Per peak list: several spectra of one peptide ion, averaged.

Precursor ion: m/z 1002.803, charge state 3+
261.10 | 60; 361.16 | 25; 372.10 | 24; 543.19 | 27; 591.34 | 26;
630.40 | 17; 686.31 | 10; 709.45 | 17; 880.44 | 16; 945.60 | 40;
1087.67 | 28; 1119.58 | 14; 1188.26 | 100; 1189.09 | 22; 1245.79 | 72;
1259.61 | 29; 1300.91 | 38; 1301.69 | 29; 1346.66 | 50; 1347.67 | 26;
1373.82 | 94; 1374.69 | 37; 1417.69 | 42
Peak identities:
591.34 → y5+
1259.61 → y11+
1346.66 → y12+
1417.69 → y13+
709.45 → y13++
880.44 → y16++
1087.67 → y20++
1188.26 → y23++
1245.79 → y24++
1373.82 → y27++
261.10 → b2+
372.10 → b4-NH3+
361.16 → a4+
630.40 → y11++ or y17+++
1347.67 → y12+ isotope
Candidate: LM[Oxidation]GAQDGSGDAVEQDVASSNAHC[Carbamidomethyl]VAFLIK
ID confidence: 90%
Alternative assignments: none found
Molecular formula: C125H200N36O46S2; Matched intensity: 74%; Backbone bonds with an ion: 9 of 28

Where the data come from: In terms of species, the sample is from Zea mays. MS/MS fragmentation: HCD. MS2 resolution: low (0.5 m/z tolerance).